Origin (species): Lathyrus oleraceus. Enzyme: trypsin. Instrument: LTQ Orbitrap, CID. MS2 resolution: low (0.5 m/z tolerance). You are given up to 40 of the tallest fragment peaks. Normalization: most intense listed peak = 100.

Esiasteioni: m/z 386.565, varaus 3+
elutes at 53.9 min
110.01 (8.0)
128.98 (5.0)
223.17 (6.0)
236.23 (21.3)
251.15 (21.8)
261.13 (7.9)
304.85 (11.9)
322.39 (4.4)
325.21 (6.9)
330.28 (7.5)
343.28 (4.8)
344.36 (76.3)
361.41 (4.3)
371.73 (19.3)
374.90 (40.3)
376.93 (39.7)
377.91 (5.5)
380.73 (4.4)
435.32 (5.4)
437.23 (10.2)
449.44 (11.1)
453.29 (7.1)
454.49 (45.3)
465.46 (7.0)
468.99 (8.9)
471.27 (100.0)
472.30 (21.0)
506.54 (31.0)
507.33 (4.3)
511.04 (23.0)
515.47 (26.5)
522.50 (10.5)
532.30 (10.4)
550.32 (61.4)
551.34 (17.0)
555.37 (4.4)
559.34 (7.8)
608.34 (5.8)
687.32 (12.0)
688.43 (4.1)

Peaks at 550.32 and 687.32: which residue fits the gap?
The observed gap, 137.00, agrees with the residue mass of histidine (H), 137.06.

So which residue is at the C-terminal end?
It is lysine (K).

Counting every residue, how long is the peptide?
10 amino acid residues.

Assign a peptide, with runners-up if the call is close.
HLSVLHPINK
Confidence in the match: confident, 99%

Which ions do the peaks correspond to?
110.01 -> H immonium; 223.17 -> a2; 236.23 -> y4^2; 251.15 -> b2; 261.13 -> y2; 304.85 -> y5^2; 344.36 -> b6^2; 361.41 -> y6^2; 437.23 -> b4; 449.44 -> b8^2; 453.29 -> y4-18; 454.49 -> y8^2; 471.27 -> y4; 472.30 -> y4+i; 506.54 -> b9^2; 511.04 -> y9^2; 532.30 -> b5-18; 550.32 -> b5; 551.34 -> b5+i; 608.34 -> y5; 687.32 -> b6; 688.43 -> b6+i

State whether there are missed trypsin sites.
It has none.

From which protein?
Lipoxygenase (KIW84_045813, A0A9D5ASA5, Pisum sativum), residues 547 to 556 (other genes whose proteins hold it: 3).

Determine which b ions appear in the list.
b2, b4, b5, b6, b8 and b9.